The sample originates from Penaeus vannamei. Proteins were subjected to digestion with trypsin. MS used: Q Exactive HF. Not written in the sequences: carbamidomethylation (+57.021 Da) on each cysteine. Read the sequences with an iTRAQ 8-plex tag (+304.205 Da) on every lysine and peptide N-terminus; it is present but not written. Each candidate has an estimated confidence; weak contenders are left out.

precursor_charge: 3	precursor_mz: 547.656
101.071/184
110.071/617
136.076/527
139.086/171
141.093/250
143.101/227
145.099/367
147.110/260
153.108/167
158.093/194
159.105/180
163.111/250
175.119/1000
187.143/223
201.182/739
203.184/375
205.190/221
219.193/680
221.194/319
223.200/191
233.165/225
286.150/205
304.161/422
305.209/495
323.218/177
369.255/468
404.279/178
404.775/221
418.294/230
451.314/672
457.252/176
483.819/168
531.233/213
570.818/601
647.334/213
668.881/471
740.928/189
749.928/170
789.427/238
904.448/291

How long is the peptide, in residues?
8 amino acid residues.

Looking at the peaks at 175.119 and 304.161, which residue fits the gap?
The peaks are 129.042 apart, matching glutamate (E) with residue mass 129.043.

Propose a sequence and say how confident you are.
KAWLTEER - 99%

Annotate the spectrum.
175.119: y1
304.161: y2
647.334: y5
904.448: y7
369.255: b1++
404.775: b2++
158.093: y1-NH3
286.150: y2-H2O
305.209: tag ion